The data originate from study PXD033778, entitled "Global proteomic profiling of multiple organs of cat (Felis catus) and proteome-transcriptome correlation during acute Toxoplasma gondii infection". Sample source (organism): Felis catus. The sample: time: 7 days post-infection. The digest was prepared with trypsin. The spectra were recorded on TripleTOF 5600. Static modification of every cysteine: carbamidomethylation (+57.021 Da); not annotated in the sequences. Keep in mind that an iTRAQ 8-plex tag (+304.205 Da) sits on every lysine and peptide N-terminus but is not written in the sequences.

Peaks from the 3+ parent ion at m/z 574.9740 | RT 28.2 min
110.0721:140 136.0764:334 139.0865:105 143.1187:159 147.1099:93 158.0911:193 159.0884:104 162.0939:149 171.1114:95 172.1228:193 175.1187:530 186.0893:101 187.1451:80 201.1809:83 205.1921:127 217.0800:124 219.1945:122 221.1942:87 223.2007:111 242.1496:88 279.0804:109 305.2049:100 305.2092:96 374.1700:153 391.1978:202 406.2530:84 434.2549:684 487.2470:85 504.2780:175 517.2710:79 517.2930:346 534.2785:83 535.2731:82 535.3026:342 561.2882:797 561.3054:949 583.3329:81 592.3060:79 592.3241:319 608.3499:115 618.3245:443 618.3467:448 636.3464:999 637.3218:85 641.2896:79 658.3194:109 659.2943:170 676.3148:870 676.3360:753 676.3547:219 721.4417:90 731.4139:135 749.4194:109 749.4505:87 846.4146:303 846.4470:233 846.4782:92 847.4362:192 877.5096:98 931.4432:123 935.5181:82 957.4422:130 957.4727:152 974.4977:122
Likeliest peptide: ETTIQGLDGLSER - 0.99
PTMs: only the fixed ones
Elemental formula: C65[13C]7H123N20[15N]O27
Calculated monoisotopic mass: 1721.9102 Da
Explained intensity: 53%
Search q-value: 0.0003
Protein: Fructose-bisphosphate aldolase (ALDOB, A0ABI7WN22)
Residues: 150-162
Taxon: Felis catus
Residues whose order the peaks leave open: G6-L7, S11-E12
Annotation: 158.0911 = y(1)-NH3+ | 175.1187 = y(1)+ | 186.0893 = internal QG | 242.1496 = internal IQ | 374.1700 = y(3)-NH3+ | 391.1978 = y(3)+ | 406.2530 = a(1)+ | 434.2549 = b(1)+ | 487.2470 = y(4)-NH3+ | 504.2780 = y(4)+ | 517.2930 = b(2)-H2O+ | 535.3026 = b(2)+ | 561.3054 = y(5)+ | 608.3499 = a(3)+ | 618.3467 = b(3)-H2O+ | 636.3464 = b(3)+ | 658.3194 = y(6)-H2O+ | 659.2943 = y(6)-NH3+ | 676.3360 = y(6)+ | 721.4417 = a(4)+ | 731.4139 = b(4)-H2O+ | 749.4505 = b(4)+ | 846.4470 = y(8)+ | 877.5096 = b(5)+ | 957.4727 = y(9)-NH3+ | 974.4977 = y(9)+